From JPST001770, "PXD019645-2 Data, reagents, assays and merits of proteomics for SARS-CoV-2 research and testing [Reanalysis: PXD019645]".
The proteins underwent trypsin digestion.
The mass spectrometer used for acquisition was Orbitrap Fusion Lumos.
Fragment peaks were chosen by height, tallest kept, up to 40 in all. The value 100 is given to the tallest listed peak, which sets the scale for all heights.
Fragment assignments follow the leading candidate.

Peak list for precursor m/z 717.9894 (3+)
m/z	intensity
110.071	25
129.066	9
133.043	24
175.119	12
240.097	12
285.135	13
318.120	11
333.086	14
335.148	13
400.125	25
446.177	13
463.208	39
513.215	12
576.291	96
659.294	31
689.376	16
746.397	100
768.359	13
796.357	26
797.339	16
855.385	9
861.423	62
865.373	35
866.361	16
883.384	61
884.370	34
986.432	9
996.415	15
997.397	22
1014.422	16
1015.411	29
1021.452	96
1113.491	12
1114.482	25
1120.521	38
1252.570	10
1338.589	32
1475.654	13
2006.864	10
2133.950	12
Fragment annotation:
746.40  y6
1021.45  y8
576.29  y4
861.42  y7
883.38  b7-H2O
463.21  y3
1120.52  y9
884.37  b7-NH3
1338.59  y11
659.29  b5-H2O
1015.41  b8-NH3
796.36  b6-H2O
110.07  imm H
1114.48  b9-NH3
400.13  b3-NH3
133.04  imm C(cam)
797.34  b6-NH3
1014.42  b8-H2O
689.38  y5
333.09  internal C(+57.02)DG
1475.65  y12
446.18  y3-NH3
335.15  y2
285.14  internal FH
240.10  b2-NH3
1113.49  b9-H2O
513.22  b4-NH3
175.12  y1
318.12  y2-NH3
2006.86  y16-NH3
Candidate: QQC(+57.02)LFHSMVC(+57.02)DGIIQC(+57.02)R
Conf.: 99%
Monoisotopic mass: 2150.9482 Da
Mass error: -0.9 ppm
Explained intensity: 86%
Cleavages seen: 11 of 16
Measured neutral mass: 2150.946 Da